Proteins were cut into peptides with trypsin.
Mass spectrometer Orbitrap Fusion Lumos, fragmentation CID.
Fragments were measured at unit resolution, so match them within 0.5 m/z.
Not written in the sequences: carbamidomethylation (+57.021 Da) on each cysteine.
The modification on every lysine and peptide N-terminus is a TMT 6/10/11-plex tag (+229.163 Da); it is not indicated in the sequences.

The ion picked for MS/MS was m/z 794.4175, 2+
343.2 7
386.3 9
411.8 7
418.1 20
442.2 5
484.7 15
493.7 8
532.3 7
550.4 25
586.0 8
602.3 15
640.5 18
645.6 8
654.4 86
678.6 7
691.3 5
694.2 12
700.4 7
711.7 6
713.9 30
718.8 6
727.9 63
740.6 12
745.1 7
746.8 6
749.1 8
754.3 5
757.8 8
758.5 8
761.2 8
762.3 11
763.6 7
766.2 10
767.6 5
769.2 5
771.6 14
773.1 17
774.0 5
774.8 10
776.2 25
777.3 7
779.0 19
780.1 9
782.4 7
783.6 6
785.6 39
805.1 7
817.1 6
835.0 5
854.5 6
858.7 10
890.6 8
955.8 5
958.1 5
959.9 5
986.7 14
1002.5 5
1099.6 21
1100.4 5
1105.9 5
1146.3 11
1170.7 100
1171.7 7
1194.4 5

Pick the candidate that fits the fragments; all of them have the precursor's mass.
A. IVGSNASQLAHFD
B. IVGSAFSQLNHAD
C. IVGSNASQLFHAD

Answer: A, IVGSNASQLAHFD.

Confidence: almost certain
Assignments: 343.2 (b1), 418.1 (y3), 442.2 (b2), 602.3 (y5), 654.4 (b11++), 700.4 (b5), 727.9 (b12++), 754.3 (b6-NH3), 771.6 (b6), 785.6 (parent-H2O++), 986.7 (b8), 1002.5 (y9), 1099.6 (b9), 1100.4 (b9 isotope), 1146.3 (y11), 1170.7 (b10), 1171.7 (b10 isotope)